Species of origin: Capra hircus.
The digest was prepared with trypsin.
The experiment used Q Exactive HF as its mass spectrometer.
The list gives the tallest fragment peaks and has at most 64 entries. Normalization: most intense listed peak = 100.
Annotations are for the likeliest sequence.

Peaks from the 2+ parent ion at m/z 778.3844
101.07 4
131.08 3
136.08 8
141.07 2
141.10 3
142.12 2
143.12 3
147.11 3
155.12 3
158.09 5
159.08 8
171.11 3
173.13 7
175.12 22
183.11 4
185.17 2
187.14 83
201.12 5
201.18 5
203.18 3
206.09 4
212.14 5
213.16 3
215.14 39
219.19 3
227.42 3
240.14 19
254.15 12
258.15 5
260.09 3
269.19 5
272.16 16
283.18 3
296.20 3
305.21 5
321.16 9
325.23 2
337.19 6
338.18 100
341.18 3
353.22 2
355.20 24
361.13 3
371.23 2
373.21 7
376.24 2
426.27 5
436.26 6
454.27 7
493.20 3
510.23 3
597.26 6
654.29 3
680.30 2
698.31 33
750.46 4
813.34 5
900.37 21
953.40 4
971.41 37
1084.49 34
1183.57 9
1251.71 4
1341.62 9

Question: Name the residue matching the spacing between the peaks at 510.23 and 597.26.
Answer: The spacing of 87.03 matches serine (S), whose residue mass is 87.03.

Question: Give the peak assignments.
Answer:
338.18  y2
187.14  a2
215.14  b2
971.41  y9
1084.49  y10
698.31  y6
355.20  b4-H2O
175.12  y1
900.37  y8
240.14  int(GTV-H2O)
272.16  b3
254.15  b3-H2O
1341.62  y13
321.16  y2-NH3
136.08  imm Y
159.08  int(GT)
454.27  b5-H2O
173.13  int(TV-CO)
373.21  b4
597.26  y5
813.34  y7
158.09  y1-NH3
201.12  int(TV)
258.15  int(GTV)
953.40  y9-H2O
183.11  int(TV-H2O)
510.23  y4
361.13  int(DTSG)
143.12  int(LG-CO)
493.20  y4-NH3
260.09  int(SGD)
171.11  int(LG)
131.08  int(GT-CO)
213.16  int(VI)
141.07  int(GT-H2O)
680.30  y6-H2O
371.23  int(LGTV)
185.17  int(VI-CO)

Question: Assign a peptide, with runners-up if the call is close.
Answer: TLGTVIASDTSGDYR
Chance of being right: 99%

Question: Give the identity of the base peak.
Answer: The peak at m/z 338.18 is assigned to y2, which represents the last 2 residues (YR), charge 1+.